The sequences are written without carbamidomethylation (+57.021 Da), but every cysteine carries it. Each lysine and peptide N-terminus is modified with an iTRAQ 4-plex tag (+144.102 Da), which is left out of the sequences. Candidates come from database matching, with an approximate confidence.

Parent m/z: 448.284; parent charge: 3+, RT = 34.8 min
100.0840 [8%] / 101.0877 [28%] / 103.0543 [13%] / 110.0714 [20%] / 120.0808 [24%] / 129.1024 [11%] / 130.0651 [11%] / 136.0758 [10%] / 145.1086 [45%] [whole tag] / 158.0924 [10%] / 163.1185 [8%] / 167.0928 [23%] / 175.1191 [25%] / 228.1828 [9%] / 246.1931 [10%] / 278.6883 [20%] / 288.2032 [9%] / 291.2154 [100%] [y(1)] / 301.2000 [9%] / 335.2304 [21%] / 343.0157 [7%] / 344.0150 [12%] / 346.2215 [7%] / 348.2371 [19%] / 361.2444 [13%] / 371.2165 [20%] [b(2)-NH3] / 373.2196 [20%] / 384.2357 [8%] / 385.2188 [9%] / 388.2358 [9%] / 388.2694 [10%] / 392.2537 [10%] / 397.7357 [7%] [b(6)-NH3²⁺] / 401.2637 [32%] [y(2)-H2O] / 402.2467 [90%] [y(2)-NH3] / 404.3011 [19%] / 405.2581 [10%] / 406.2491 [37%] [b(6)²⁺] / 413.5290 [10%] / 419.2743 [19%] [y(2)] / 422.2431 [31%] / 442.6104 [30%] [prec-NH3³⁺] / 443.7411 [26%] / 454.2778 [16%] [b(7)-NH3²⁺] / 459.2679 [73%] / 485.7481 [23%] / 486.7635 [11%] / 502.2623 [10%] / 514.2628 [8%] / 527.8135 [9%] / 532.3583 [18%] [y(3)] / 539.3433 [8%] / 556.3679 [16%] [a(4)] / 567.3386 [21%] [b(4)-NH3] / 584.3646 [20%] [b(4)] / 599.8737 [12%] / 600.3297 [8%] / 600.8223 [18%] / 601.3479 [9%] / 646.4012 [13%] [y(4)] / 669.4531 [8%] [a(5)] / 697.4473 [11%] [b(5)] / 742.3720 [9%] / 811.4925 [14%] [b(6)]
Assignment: SRPVINIQK (confidence 0.99)
PTMs: only the fixed ones
Protein: Integrin alpha-6 (ITGA6, P23229)
Location: 503-511
Order not shown by the fragments: S1-V4

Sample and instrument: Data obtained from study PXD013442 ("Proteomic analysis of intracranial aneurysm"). The material is from Homo sapiens. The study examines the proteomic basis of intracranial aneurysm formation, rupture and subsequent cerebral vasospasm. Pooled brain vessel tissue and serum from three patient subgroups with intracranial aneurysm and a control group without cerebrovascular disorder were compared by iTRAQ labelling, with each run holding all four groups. Pooled tissue disrupted in liquid nitrogen, lysed in 0.5% SDS/100 mM TEAB, BCA assay; serum pooled and depleted with MARS-14 column; iTRAQ labelling; LC-MS/MS on LTQ Orbitrap. Conditions of this sample: material: brain vessel tissue; groups in itraq mix: control and three intracranial aneurysm subgroups (pooled). Proteins were digested with trypsin. Instrument = LTQ Orbitrap; fragmentation = HCD.